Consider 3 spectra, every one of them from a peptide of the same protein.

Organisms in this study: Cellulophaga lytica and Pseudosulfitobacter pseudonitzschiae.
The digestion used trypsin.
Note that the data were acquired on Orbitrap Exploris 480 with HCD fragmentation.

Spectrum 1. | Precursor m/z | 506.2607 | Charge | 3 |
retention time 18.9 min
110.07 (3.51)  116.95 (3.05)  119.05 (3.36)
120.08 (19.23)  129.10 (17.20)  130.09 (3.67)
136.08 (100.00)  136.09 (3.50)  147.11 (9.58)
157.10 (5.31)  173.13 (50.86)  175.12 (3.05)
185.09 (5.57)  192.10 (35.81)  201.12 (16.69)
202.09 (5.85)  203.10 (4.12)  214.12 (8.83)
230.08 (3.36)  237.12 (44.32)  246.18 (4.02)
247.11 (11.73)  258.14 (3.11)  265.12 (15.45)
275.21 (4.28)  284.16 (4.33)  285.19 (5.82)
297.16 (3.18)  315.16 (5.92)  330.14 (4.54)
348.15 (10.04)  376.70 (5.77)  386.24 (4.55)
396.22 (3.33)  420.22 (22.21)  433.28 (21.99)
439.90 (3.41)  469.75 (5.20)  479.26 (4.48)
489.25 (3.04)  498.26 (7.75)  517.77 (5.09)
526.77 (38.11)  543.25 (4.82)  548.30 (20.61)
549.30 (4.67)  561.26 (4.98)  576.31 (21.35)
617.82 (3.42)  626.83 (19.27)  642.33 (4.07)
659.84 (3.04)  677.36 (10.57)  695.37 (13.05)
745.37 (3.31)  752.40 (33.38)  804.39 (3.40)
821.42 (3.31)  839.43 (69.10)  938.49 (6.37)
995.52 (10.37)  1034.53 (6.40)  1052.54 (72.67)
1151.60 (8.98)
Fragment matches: 147.11 = y1 +K, 275.21 = y2 +K, 433.28 = y4 +GT, 548.30 = y5 +D, 695.37 = y6 +F, 752.40 = y7 +G, 376.70 = y7^2+, 839.43 = y8 +S, 420.22 = y8^2+, 938.49 = y9 +V, 469.75 = y9^2+, 995.52 = y10 +G, 498.26 = y10^2+, 1052.54 = y11 +G, 526.77 = y11^2+, 1151.60 = y12 +V, 576.31 = y12^2+, 626.83 = y13^2+ +T, 677.36 = y14^2+ +T, 265.12 = b2 +YT, 129.10 = y1-18, 130.09 = y1-17, 821.42 = y8-18, 489.25 = y10-18^2+, 1034.53 = y11-18, 517.77 = y11-18^2+, 617.82 = y13-18^2+, 247.11 = b2-18, 561.26 = b6-18, 804.39 = b9-18, 237.12 = a2, 157.10 = internal VG, 173.13 = internal TV-28, 185.09 = internal TT-18, 201.12 = internal TV, 203.10 = internal TT, 214.12 = internal VGG, 258.14 = internal TVG, 315.16 = internal TVGG, 120.08 = Imm-F, 136.08 = Imm-Y
Call: YTTVGGVSGFDGTKK
Confidence in the match: almost certain, 99%

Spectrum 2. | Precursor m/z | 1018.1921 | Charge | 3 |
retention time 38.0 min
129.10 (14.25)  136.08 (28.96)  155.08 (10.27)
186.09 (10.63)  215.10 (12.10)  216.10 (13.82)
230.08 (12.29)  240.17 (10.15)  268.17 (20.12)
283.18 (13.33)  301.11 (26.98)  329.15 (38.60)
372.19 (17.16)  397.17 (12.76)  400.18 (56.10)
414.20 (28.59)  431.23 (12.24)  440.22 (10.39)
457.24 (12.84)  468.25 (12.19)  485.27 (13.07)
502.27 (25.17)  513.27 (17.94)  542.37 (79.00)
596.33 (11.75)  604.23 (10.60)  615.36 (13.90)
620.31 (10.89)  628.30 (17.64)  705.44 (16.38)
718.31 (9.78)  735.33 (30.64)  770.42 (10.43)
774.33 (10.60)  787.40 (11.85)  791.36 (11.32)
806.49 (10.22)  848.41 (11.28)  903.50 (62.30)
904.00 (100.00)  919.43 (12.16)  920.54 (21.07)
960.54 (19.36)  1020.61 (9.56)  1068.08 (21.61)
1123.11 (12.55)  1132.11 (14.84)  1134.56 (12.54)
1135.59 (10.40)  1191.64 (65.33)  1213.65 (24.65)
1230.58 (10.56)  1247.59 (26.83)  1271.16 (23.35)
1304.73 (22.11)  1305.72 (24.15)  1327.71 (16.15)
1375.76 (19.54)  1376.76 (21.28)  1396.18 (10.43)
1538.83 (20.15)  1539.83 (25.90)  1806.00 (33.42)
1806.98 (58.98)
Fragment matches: 542.37 = y5, 705.44 = y6 +Y, 1191.64 = y11, 596.33 = y11^2+, 1304.73 = y12 +I, 1375.76 = y13 +A, 1538.83 = y14 +Y, 1806.00 = y17 +PGI, 903.50 = y17^2+, 215.10 = b2 +VD, 329.15 = b3 +N, 400.18 = b4 +A, 513.27 = b5 +L, 628.30 = b6 +D, 791.36 = b7 +Y, 919.43 = b8 +Q, 1247.59 = b11 +TNI, 129.10 = y1-18, 1123.11 = y21-17^2+, 774.33 = b7-17, 1230.58 = b11-17, 372.19 = a4, 485.27 = a5, 155.08 = internal PG, 186.09 = internal NA, 216.10 = internal TN, 230.08 = internal DN, 268.17 = internal IPG, 283.18 = internal PGK, 301.11 = internal DNA, 414.20 = internal DNAL, 431.23 = internal PGIY, 457.24 = internal QTNI, 502.27 = internal PGIYA, 615.36 = internal PGIYAI, 136.08 = Imm-Y, 904.00 = y17^2+ isotope, 1305.72 = y12 isotope, 1376.76 = y13 isotope, 1539.83 = y14 isotope
Call: VDNALDYQTNIPGIYAIGDVNTYPGKLK
Confidence in the match: almost certain, 99%

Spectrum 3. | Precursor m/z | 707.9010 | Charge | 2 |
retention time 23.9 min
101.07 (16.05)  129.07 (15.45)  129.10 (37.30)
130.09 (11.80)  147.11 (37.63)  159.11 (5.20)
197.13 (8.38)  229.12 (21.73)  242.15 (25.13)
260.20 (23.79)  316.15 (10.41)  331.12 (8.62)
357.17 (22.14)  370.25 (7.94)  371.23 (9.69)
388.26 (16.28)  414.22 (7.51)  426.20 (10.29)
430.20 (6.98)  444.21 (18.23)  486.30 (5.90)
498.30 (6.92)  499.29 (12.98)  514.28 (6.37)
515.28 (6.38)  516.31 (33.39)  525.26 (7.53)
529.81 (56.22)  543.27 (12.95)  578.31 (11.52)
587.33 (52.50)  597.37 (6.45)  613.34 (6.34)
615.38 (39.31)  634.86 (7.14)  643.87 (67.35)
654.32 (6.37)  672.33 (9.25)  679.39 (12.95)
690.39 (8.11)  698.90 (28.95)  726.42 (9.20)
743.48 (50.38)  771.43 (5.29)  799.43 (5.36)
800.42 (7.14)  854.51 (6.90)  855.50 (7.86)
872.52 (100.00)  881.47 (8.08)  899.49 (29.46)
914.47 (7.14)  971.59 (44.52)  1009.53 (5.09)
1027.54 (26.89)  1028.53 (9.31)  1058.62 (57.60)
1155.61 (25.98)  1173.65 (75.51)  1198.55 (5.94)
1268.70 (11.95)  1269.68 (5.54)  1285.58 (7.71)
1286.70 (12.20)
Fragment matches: 147.11 = y1 +K, 260.20 = y2 +L, 388.26 = y3 +Q, 516.31 = y4 +Q, 615.38 = y5 +V, 743.48 = y6 +K, 872.52 = y7 +E, 971.59 = y8 +V, 486.30 = y8^2+, 1058.62 = y9 +S, 529.81 = y9^2+, 1173.65 = y10 +D, 587.33 = y10^2+, 643.87 = y11^2+ +L, 679.39 = y12^2+ +A, 129.07 = b2 +GA, 242.15 = b3 +L, 357.17 = b4 +D, 444.21 = b5 +S, 543.27 = b6 +V, 800.42 = b8 +EK, 899.49 = b9 +V, 1027.54 = b10 +Q, 514.28 = b10^2+, 1155.61 = b11 +Q, 129.10 = y1-18, 130.09 = y1-17, 371.23 = y3-17, 498.30 = y4-18, 499.29 = y4-17, 854.51 = y7-18, 855.50 = y7-17, 634.86 = y11-18^2+, 426.20 = b5-18, 525.26 = b6-18, 654.32 = b7-18, 881.47 = b9-18, 1009.53 = b10-18, 101.07 = a2, 515.28 = a6, 698.90 = precursor-18^2+, 229.12 = internal LD, 316.15 = internal LDS
Call: GALDSVEKVQQLK
Confidence in the match: almost certain, 99%

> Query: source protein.
Ferredoxin--NADP reductase (Celly_0879, F0RD24, Cellulophaga lytica).

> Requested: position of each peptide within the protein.
GALDSVEKVQQLK (188-200), VDNALDYQTNIPGIYAIGDVNTYPGKLK (270-297), YTTVGGVSGFDGTKK (327-341).

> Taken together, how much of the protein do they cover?
A total of 56 of 352 residues (16%).